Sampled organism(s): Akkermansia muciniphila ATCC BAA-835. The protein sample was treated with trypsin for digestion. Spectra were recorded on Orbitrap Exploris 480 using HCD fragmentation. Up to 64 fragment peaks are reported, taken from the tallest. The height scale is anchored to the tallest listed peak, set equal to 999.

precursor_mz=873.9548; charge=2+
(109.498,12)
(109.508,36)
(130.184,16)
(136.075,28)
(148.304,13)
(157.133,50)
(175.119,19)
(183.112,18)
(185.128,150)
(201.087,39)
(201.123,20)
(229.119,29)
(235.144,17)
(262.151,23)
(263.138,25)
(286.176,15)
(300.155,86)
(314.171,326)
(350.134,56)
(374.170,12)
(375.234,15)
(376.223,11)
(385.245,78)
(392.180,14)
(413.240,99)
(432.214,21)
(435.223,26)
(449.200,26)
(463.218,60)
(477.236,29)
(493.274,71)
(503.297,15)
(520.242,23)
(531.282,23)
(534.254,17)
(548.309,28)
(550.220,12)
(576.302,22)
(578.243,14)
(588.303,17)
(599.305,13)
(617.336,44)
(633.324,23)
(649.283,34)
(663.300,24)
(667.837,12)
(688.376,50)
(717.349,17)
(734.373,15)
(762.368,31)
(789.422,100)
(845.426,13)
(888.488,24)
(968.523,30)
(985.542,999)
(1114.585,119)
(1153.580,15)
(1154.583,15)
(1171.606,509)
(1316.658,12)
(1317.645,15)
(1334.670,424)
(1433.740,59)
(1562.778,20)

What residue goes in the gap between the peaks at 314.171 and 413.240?
The gap equals 99.069 and corresponds to valine (V), which has a residue mass of 99.068.

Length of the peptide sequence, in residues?
It contains 16 residues.

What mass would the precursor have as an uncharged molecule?
Taking the proton mass 1.00728 off the m/z and then multiplying by 2 gives 1745.895 Da.

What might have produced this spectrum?
IAEVYGEPVTANQLSR (99%)

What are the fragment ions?
imm(Y) = 136.075 | a2 = 157.133 | y1 = 175.119 | int(VT-H2O) = 183.112 | b2 = 185.128 | int(AE) = 201.087 | int(VT) = 201.123 | int(EV) = 229.119 | int(VY-CO) = 235.144 | y2 = 262.151 | int(VY) = 263.138 | a3 = 286.176 | int(AEV) = 300.155 | b3 = 314.171 | int(YGE) = 350.134 | int(EVY-H2O) = 374.170 | y3 = 375.234 | a4 = 385.245 | int(EVY) = 392.180 | b4 = 413.240 | int(EVYG) = 449.200 | int(AEVY) = 463.218 | y9(2+) = 493.274 | y4 = 503.297 | a5 = 548.309 | b5 = 576.302 | y5 = 617.336 | b6 = 633.324 | y12(2+) = 667.837 | y6 = 688.376 | a7 = 734.373 | b7 = 762.368 | y7 = 789.422 | y8 = 888.488 | y9-NH3 = 968.523 | y9 = 985.542 | y10 = 1114.585 | y11-NH3 = 1154.583 | y11 = 1171.606 | y12-H2O = 1316.658 | y12-NH3 = 1317.645 | y12 = 1334.670 | y13 = 1433.740 | y14 = 1562.778

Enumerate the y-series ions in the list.
y1, y2, y3, y4, y5, y6, y7, y8, y9, y10, y11, y12, y13 and y14.

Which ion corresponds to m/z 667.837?
m/z 667.837, ion y12(2+), the last 12 residues (YGEPVTANQLSR), charge 2+.